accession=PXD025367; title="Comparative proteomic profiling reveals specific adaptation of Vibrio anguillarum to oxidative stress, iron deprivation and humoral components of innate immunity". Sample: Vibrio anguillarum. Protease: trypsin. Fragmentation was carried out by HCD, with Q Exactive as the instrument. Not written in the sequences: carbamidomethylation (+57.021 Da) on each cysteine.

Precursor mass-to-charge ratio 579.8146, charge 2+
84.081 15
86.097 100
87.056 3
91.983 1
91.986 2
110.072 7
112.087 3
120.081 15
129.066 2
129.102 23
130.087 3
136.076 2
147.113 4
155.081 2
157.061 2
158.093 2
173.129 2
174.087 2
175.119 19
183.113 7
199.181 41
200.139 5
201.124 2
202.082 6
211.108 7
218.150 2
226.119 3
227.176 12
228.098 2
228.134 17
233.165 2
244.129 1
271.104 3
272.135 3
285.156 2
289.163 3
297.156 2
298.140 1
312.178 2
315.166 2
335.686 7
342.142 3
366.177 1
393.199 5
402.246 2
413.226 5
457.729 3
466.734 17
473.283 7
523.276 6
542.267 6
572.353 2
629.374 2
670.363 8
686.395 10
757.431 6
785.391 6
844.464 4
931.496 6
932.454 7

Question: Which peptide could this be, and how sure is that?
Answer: INSSAGGVAINR 0.99

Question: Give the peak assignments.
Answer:
175.119 → y(1)
289.163 → y(2)
402.246 → y(3)
473.283 → y(4)
572.353 → y(5)
629.374 → y(6)
686.395 → y(7)
757.431 → y(8)
844.464 → y(9)
931.496 → y(10)
523.276 → y(11)^2+
228.134 → b(2)
315.166 → b(3)
158.093 → y(1)-17
272.135 → y(2)-17
211.108 → b(2)-17
297.156 → b(3)-18
298.140 → b(3)-17
200.139 → a(2)
129.066 → internal-AG
174.087 → internal-NS-28
202.082 → internal-NS
285.156 → internal-AGGV
86.097 → Imm-L/I
87.056 → Imm-N
112.087 → Imm-R-17

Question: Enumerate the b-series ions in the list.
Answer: b2 and b3.